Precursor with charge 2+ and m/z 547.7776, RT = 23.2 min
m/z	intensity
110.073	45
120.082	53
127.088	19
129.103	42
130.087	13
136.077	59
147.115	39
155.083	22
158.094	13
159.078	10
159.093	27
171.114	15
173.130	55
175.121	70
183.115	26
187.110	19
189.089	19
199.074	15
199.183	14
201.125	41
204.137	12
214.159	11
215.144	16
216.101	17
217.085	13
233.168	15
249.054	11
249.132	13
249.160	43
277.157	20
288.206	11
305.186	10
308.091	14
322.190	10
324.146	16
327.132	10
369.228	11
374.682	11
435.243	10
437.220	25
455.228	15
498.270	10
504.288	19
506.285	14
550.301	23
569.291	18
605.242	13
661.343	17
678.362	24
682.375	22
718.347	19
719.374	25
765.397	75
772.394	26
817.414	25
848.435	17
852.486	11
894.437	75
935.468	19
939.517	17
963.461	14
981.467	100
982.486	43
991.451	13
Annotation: y1 +R (175.121) | y2 +F (322.190) | y3 +S[Formyl] (437.220) | y4 +L (550.301) | y5 +Q (678.362) | y6 +S (765.397) | y7 +E (894.437) | y8 +S (981.467) | b2 +LS (201.125) | y1-NH3 (158.094) | y5-NH3 (661.343) | y6-NH3^2 (374.682) | y8-H2O (963.461) | b2-H2O (183.115) | a2 (173.130) | int(SE-CO) (189.089) | int(SE-H2O) (199.074) | int(SQ) (216.101) | int(SE) (217.085) | imm(F) (120.082)
Candidate sequences:
* LSESQLS[Formyl]FR 0.90
Mods: formylation on S7
Calculated mass: 1093.5404 Da
Bonds covered: 8 of 8
Protein: RNA-binding protein 14 (RBM14, Q96PK6)
Position in protein: 617-625
Protein's organism: Homo sapiens
Precursor neutral mass: 1093.541 Da
Stretches of unproven order: none

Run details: Species: Homo sapiens. Sample conditions: strain: LNCaP; material: cells; health: prostate cancer; genotype: overexpression of Flag-VDAC1; treatment: anti-Flag pull-down of VDAC1; extract: anti-Flag immunoprecipitate, gel bands. Digested with trypsin. Instrument and fragmentation method: Q Exactive HF, HCD.